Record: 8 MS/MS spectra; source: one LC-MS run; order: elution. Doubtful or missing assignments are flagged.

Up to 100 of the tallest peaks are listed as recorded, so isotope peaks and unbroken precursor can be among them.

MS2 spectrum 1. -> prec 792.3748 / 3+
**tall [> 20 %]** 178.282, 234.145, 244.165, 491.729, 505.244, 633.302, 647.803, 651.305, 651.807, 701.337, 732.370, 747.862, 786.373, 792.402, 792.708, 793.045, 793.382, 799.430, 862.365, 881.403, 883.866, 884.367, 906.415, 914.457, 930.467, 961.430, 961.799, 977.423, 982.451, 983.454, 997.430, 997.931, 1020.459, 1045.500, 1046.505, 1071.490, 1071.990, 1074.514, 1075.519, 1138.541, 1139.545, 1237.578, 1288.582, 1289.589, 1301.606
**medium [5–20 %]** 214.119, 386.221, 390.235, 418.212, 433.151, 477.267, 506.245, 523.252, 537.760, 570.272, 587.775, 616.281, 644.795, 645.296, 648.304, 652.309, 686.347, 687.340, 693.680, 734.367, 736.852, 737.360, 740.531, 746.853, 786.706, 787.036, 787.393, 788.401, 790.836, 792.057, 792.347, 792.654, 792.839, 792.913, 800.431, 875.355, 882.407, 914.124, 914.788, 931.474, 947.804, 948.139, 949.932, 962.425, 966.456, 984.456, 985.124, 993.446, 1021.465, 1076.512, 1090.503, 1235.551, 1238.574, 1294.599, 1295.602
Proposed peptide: KGTMEEADVLYGVTM(+15.99)QESGVSK - high
PTMs: oxidation on M15; Taxon: Bacillus subtilis; Residues the ladder does not order: K1-M4, E5-D8, Q16-E17, G19-V20, S21-K22
Fragment annotation: b10 (1074.514); y9 (982.451); b9 (961.430); y2 (234.145); y11 (1138.541); y12^2 (651.305); y9 isotope (983.454); b20^2 isotope (1071.990); y11 isotope (1139.545); b8 (862.365); b12^2 (647.803); b20^2 (1071.490); y9^2 (491.729); y8 (881.403); b10 isotope (1075.519); y12 (1301.606); prec-H2O^3 (786.373); y17-NH3^2 (906.415); b14^2 (747.862); b11 (1237.578); y12^2 isotope (651.807); b12^2 isotope (648.304); y7 (734.367); y5 (477.267); b17^2 (949.932); y9 2nd isotope (984.456); b4 (418.212); y12^2 2nd isotope (652.309); b12 isotope (1295.602); b10^2 (537.760); prec-H2O^3 2nd isotope (787.036); y8 isotope (882.407); b11 isotope (1238.574); b9 isotope (962.425); y4 (390.235); b12 (1294.599); b18^2 (993.446); prec-H2O^3 isotope (786.706)

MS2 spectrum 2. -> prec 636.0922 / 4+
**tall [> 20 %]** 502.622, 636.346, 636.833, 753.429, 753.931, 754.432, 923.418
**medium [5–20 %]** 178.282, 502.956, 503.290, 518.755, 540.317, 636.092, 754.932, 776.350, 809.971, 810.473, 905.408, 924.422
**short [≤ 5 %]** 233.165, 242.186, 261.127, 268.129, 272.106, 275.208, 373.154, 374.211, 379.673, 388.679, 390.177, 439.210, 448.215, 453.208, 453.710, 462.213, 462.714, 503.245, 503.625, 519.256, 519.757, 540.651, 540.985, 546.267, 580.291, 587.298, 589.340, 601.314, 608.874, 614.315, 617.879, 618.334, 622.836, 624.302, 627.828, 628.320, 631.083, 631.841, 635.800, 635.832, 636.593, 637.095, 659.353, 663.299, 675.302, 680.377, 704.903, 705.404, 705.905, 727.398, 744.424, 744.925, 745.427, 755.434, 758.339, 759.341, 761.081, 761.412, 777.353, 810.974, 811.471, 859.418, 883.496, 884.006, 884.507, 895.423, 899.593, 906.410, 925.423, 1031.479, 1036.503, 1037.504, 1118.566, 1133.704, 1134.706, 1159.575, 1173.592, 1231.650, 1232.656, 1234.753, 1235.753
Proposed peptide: M[+15.9949]LLGEDTFLPC[+71.0371]TPHGIVELLKK - fairly high
Taxon: Bacillus subtilis
Fragment annotation: y13^2 (753.429); y13^2 isotope (753.931); y13^2 2nd isotope (754.432); b8 (923.418); y13^3 (502.622); y13^3 isotope (502.956); y13^2 3rd isotope (754.932); b8 isotope (924.422); b7 (776.350); y14^2 (809.971); y14^2 isotope (810.473); y13^3 2nd isotope (503.290); b8-H2O (905.408); prec^4 (636.092); y14^3 (540.317); y14^3 isotope (540.651); y13^3 3rd isotope (503.625); b7-H2O (758.339); y10 (1133.704); y13-H2O^2 (744.424); b9 (1036.503); b7 isotope (777.353); y14^2 2nd isotope (810.974); y14^3 2nd isotope (540.985); b8 2nd isotope (925.423); y12^2 isotope (705.404); b8-H2O isotope (906.410); y12^2 (704.903); b6 (675.302); y13-H2O^2 isotope (744.925); internal PC[+71.0371]T (373.154); b9 isotope (1037.504); internal PC[+71.0371] (272.106); y10 isotope (1134.706); b7-H2O isotope (759.341); b3 (374.211); internal LK (242.186); a8 (895.423); y2 (275.208); y12^2 2nd isotope (705.905); y11 (1234.753); b2 (261.127); y20^3 (761.081); y15^3 (589.340); y11-H2O^2 (608.874); y11^2 (617.879); b8-CH4SO (859.418); y13-H2O^2 2nd isotope (745.427); y8 (899.593); prec-NH3^4 (631.841); y11 isotope (1235.753); y14^2 3rd isotope (811.471); y20^3 isotope (761.412)

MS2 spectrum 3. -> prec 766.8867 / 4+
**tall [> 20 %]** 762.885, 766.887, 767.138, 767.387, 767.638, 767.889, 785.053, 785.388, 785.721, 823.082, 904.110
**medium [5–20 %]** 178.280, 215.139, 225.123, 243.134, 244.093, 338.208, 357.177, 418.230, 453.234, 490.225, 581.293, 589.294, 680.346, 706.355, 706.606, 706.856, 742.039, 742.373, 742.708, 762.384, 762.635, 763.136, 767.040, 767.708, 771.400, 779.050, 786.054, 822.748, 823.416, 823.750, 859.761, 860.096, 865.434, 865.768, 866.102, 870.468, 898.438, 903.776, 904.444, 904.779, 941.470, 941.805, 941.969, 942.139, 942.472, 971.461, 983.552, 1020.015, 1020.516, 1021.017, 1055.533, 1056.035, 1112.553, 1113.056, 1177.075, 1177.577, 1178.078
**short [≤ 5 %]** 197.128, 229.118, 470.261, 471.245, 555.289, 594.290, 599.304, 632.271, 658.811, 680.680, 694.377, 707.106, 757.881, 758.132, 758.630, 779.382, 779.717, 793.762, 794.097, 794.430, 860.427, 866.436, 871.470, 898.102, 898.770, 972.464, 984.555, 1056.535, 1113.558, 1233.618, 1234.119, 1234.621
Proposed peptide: ELLDQLENAGVEIRGDELVC[+71.0371]ELHPSSK - fairly high
Taxon: Bacillus subtilis
Fragment annotation: prec^4 2nd isotope (767.387); prec^4 isotope (767.138); prec^4 (766.887); prec^4 3rd isotope (767.638); y21^3 isotope (785.388); y21^3 (785.053); y22^3 isotope (823.082); y21^3 2nd isotope (785.721); y24^3 isotope (904.110); prec-NH3^4 isotope (762.885); y22^3 (822.748); y22^3 2nd isotope (823.416); y24^3 (903.776); prec-NH3^4 (762.635); y24^3 2nd isotope (904.444); a2 (215.139); b2 (243.134); b17^2 2nd isotope (942.472); y20^3 isotope (742.373); b17^2 (941.470); prec-H2O^4 (762.384); y23^3 isotope (865.768); y4 (418.230); y25^4 isotope (706.606); y18^2 (1020.015); y20^2 isotope (1113.056); y23^3 2nd isotope (866.102); y8 (971.461); y18^2 isotope (1020.516); y24^3 3rd isotope (904.779); prec-NH3^4 2nd isotope (763.136); y23^3 (865.434); y21^2 isotope (1177.577); y25^4 2nd isotope (706.856); internal DQ (244.093); y21^3 3rd isotope (786.054); y20^3 (742.039); y18^3 (680.346); y18^2 2nd isotope (1021.017); y22^3 3rd isotope (823.750); y21^2 2nd isotope (1178.078); y20^3 2nd isotope (742.708); internal LDQ (357.177); y19^2 (1055.533); y25^4 (706.355); y21^2 (1177.075); b5-H2O (581.293); y20^2 (1112.553); b17^2 isotope (941.969); y19^2 isotope (1056.035); b3-H2O (338.208); b4-H2O (453.234); b2-H2O (225.123); b6-H2O (694.377); y19^2 2nd isotope (1056.535); y20^2 2nd isotope (1113.558); y22^2 (1233.618); y18^3 isotope (680.680); y22^2 isotope (1234.119); y8 isotope (972.464); y22^2 2nd isotope (1234.621); y5 (555.289); y25^4 3rd isotope (707.106); internal LLDQ (470.261); b4 (471.245); internal LD (229.118); b5 (599.304); y23^3 3rd isotope (866.436)

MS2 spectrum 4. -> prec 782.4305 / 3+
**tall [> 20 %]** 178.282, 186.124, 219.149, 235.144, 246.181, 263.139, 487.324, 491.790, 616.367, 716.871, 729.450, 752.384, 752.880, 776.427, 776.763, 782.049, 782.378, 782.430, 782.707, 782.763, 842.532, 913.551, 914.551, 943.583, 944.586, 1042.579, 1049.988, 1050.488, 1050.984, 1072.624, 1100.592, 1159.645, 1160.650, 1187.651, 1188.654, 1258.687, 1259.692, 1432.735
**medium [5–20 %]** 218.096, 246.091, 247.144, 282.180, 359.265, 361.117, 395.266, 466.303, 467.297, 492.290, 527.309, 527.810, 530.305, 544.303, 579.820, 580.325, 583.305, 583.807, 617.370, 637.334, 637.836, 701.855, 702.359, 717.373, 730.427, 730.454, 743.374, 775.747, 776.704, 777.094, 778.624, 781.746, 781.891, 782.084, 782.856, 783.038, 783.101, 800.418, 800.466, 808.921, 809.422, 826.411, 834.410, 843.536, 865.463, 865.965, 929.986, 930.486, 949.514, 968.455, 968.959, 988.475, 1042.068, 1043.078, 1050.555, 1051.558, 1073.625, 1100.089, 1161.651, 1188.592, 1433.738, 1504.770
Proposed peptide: YVGKPAIIAC[+71.0371]ADETLIEQLVK - fairly high
Taxon: Bacillus subtilis
Fragment annotation: y6 (729.450); y10 (1187.651); y5 (616.367); y8 (943.583); b9 (913.551); y11 (1258.687); prec^3 isotope (782.763); prec-NH3^3 (776.763); y7 (842.532); prec^3 (782.430); a2 (235.144); y10 isotope (1188.654); b20^2 isotope (1100.592); b2 (263.139); y2 (246.181); y11 isotope (1259.692); b9 isotope (914.551); y12 (1432.735); y9 (1072.624); y4 (487.324); internal GK (186.124); y12^2 (716.871); b14^2 isotope (752.880); prec-H2O^3 (776.427); y8 isotope (944.586); b14^2 (752.384); b16^2 (865.463); y7 isotope (843.536); y6 isotope (730.454); b20^2 (1100.089); b16^2 isotope (865.965); y12 isotope (1433.738); b15^2 isotope (809.422); b19^2 (1050.555); y12^2 isotope (717.373); b15^2 (808.921); y3 (359.265); b12^2 isotope (637.836); prec-NH3^3 isotope (777.094); b14-H2O^2 (743.374); b13^2 (701.855); b17^2 isotope (930.486); b10^2 (544.303); internal AC[+71.0371]-CO (218.096); internal PAI (282.180); b12^2 (637.334); y5 isotope (617.370); internal C[+71.0371]AD (361.117); b11^2 (579.820); b11^2 isotope (580.325); y19^2 (1042.068); b13^2 isotope (702.359); y9 isotope (1073.625); internal PAIIA (466.303); internal PAII (395.266); y17^2 (949.514); prec^3 2nd isotope (783.101); internal AC[+71.0371] (246.091); b17^2 (929.986)

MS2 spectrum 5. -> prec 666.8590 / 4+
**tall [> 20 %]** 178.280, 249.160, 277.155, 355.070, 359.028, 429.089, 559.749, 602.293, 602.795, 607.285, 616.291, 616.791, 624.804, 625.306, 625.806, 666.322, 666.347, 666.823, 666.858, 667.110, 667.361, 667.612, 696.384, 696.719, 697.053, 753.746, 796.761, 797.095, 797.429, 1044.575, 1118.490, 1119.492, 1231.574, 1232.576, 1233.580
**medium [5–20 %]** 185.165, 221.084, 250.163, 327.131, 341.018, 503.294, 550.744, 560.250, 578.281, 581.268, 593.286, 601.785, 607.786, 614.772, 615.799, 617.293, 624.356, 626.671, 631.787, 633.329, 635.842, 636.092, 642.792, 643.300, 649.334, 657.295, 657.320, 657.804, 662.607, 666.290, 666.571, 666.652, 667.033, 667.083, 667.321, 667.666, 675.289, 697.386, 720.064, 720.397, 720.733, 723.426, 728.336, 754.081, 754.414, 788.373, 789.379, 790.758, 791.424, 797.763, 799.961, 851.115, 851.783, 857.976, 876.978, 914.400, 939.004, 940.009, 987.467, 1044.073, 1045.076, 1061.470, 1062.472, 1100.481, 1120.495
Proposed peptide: LYETAPLYDILHNGELVVAHAGIR - high
PTMs: none; Taxon: Bacillus subtilis; Residues the ladder does not order: P6-L7, Y8-D9, I10-V17, A19-R24
Fragment annotation: prec^4 2nd isotope (667.361); prec^4 isotope (667.110); prec^4 (666.858); y19^3 isotope (696.719); y19^3 (696.384); y22^3 isotope (797.095); a2 (249.160); y22^3 (796.761); prec^4 3rd isotope (667.612); y19^3 2nd isotope (697.053); y22^3 2nd isotope (797.429); b2 (277.155); y19^2 isotope (1044.575); y21^3 (753.746); y20^3 isotope (720.397); y21^3 2nd isotope (754.414); y21^3 isotope (754.081); y19^2 2nd isotope (1045.076); y19^2 (1044.073); prec-NH3^4 (662.607); y23^3 (851.115); y22^3 3rd isotope (797.763); y20^3 (720.064); y19^3 3rd isotope (697.386); y7 (723.426); y17^2 (939.004); b5 (578.281); y20^3 2nd isotope (720.733); a2 isotope (250.163); y15^2 (799.961); y6 (624.356); b6-H2O (657.320)

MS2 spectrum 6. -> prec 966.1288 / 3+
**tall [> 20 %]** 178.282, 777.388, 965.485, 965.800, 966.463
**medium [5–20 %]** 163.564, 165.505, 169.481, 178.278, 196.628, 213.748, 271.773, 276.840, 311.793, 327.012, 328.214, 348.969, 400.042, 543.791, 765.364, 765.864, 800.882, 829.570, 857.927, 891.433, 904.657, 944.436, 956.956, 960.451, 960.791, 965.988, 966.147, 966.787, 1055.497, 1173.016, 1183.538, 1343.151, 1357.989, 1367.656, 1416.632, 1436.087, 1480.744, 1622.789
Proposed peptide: YAYVM(+15.99)TELSNEVIALEYNPTAGEFR - low
Fragment annotation: y7 (777.388); y8 (891.433); b12 (1416.632); y12 (1367.656); prec-NH3^3 (960.451); y10 (1183.538); y13 (1480.744); prec-NH3^3 isotope (960.791)

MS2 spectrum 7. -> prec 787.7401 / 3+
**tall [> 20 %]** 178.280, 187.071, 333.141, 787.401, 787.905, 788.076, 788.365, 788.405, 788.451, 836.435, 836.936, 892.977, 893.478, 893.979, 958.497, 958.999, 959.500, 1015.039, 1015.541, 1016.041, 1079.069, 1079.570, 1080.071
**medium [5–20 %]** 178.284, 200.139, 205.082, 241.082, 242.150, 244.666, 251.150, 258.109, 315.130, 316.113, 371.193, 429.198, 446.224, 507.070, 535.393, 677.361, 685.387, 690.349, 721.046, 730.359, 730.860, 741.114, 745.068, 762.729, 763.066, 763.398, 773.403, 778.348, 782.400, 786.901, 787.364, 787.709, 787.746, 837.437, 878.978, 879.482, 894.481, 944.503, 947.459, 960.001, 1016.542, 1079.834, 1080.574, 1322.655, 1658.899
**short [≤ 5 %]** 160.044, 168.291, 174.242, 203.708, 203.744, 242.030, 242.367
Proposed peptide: LHSNVNVQGLMEHLVLMLQEG - fairly high
PTMs: none; Taxon: Bacillus subtilis; Residues the ladder does not order: L1-H2, S3-E12, L14-V15, E20-G21
Fragment annotation: b17^2 (958.497); b17^2 2nd isotope (959.500); b16^2 isotope (893.478); b16^2 (892.977); b17^2 isotope (958.999); b15^2 (836.435); b18^2 (1015.039); y2-H2O (187.071); b15^2 isotope (836.936); b18^2 2nd isotope (1016.041); b16^2 2nd isotope (893.979); b18^2 isotope (1015.541); b19^2 isotope (1079.570); b19^2 2nd isotope (1080.071); b19^2 (1079.069); y3 (333.141); internal LQ (242.150); b2 (251.150); b17^2 3rd isotope (960.001); y4 (446.224); b15^2 2nd isotope (837.437); b16^2 3rd isotope (894.481); internal QE (258.109); b13^2 (730.359); b13^2 isotope (730.860); b18^2 3rd isotope (1016.542); y3-H2O (315.130); b19^2 3rd isotope (1080.574); y6 (690.349); y2 (205.082); y4-NH3 (429.198); b12 (1322.655); y3-NH3 (316.113); internal LQE (371.193)

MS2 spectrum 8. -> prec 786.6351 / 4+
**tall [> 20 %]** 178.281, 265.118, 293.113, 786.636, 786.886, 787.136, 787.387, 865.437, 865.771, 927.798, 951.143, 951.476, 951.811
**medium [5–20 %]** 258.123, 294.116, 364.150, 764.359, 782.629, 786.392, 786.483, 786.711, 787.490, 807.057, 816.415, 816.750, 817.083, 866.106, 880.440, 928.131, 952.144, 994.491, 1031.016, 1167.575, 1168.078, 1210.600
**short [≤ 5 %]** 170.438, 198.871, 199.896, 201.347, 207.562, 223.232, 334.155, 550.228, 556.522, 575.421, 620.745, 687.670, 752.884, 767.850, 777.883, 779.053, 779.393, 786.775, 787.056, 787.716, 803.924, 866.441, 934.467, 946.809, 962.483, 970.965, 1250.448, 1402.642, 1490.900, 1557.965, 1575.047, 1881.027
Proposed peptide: YEAWFITTAHTEQDIKDTLTAVEDAFK - fairly high
PTMs: none; Taxon: Bacillus subtilis; Residues the ladder does not order: Y1-E2, T7-A9, T11-L19, T20-K27
Fragment annotation: prec^4 isotope (786.886); prec^4 2nd isotope (787.136); y25^3 isotope (951.476); prec^4 (786.636); y23^3 isotope (865.771); b2 (293.113); y25^3 2nd isotope (951.811); y23^3 (865.437); y25^3 (951.143); a2 (265.118); prec^4 3rd isotope (787.387); b3 (364.150); y25^3 3rd isotope (952.144); y22^3 (816.415); y23^3 2nd isotope (866.106); y22^3 isotope (816.750); y8 (880.440); y22^3 2nd isotope (817.083); y21^2 isotope (1168.078); y21^2 (1167.575); b2 isotope (294.116); y18^2 (1031.016); y17^2 (962.483); b4 (550.228); y18^3 (687.670); y23^3 3rd isotope (866.441)

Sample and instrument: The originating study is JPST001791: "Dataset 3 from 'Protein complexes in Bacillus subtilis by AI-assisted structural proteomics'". The biological material was derived from Bacillus subtilis subsp. subtilis str. 168. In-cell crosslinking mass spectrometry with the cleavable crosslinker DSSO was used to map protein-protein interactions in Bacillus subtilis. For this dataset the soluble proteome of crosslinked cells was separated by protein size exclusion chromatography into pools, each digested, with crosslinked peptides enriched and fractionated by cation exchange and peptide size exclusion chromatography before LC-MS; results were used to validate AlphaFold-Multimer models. Sample conditions: strain: 168; material: cells, soluble proteome; treatment: in-cell crosslinking with DSSO; extract: crosslinked peptides enriched by cation exchange and size exclusion chromatography. The protein sample was treated with trypsin for digestion. Instrument = Orbitrap Fusion Lumos.